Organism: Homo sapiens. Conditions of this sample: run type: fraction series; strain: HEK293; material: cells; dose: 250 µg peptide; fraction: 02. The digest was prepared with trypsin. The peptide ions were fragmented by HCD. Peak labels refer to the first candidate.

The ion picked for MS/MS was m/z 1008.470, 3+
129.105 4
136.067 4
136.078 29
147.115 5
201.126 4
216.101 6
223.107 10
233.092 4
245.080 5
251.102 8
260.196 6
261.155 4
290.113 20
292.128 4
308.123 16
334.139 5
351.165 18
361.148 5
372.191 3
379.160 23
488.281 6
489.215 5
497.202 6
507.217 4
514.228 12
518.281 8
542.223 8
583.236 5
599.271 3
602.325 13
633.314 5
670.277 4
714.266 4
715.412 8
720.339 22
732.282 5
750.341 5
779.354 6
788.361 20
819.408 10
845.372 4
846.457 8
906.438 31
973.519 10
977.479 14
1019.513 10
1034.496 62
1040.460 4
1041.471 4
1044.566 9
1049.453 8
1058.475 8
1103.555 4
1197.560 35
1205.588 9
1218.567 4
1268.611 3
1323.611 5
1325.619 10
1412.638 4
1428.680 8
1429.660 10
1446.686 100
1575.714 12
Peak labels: y2 +LK at 260.20, y4 +EE at 518.28, y5 +D at 633.31, y6 +S at 720.34, y7 +V at 819.41, y8 +S at 906.44, y9 +A at 977.48, y10 +G at 1034.50, y11 +Y at 1197.56, y13 +GA at 1325.62, y15 +YS at 1575.71, y15 2+ at 788.36, y15-H2O 2+ at 779.35, internal-YSG-H2O at 290.11, internal-GAY at 292.13, internal-YSG at 308.12, internal-YSGA at 379.16
Call: [Acetyl]-M[Oxidation]KESSPSGSKSQRYSGAYGASVSDEELK
Chance of being right: 90%
Other candidates: nothing close
PTMs: acetylation on the N-terminus and oxidation on M1; Formula: C125H199N35O50S; Monoisotopic mass: 3022.3826 Da; Intensity explained: 42%; Backbone bonds with an ion: 11 of 27; Protein match: MICOS complex subunit MIC19 (CHCHD3, Q9NX63); Position in protein: 36-63; Protein's organism: Homo sapiens; Measured neutral mass: 3022.388 Da; Order not fixed by the main ion series: M1-R13, Y14-S15, G16-A17, L27-K28